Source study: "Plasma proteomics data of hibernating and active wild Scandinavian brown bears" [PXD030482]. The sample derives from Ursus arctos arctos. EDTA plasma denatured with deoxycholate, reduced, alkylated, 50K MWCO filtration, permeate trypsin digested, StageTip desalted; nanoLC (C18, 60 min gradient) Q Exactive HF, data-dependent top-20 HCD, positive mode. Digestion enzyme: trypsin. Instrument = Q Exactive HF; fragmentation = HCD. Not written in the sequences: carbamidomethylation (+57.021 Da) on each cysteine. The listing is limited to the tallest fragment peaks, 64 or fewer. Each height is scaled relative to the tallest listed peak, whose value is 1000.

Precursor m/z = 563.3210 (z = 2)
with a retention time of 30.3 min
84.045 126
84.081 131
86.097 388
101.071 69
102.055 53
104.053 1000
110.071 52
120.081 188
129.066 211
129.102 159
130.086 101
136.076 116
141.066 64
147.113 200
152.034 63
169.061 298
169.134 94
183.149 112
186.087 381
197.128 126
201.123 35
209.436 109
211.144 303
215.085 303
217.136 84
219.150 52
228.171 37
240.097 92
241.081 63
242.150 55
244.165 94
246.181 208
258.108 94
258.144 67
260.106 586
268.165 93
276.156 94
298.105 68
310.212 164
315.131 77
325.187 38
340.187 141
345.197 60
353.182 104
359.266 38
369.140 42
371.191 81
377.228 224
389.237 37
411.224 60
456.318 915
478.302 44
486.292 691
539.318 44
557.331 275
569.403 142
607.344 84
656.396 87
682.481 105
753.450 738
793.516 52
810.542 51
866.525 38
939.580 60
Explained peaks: Imm-E-H2O at 84.045, Imm-K-NH3 at 84.081, Imm-L/I at 86.097, a2 at 101.071, Imm-E at 102.055, Imm-M at 104.053, b2 at 129.066, y1-H2O at 129.102, y1-NH3 at 130.086, y1 at 147.113, int(PV-CO) at 169.134, int(LP-CO) at 183.149, int(PV) at 197.128, int(LP) at 211.144, y2-H2O at 258.144, b3 at 260.106, int(PVA) at 268.165, y2 at 276.156, int(LPV) at 310.212, int(PLE) at 340.187, y7 2+ at 377.228, y3 at 389.237, int(APLE) at 411.224, int(PVAPL) at 478.302, y4 at 486.292, y5-H2O at 539.318, y5 at 557.331, int(PVAPLE) at 607.344, y6 at 656.396, y7 at 753.450, y8 at 866.525
Putative IDs:
* GAMLPVAPLEK	0.99
Theoretical neutral mass: 1124.6264 Da | Mass error: +1.0 ppm | Backbone bonds with an ion: 9 of 10 | Neutral mass: 1124.627 Da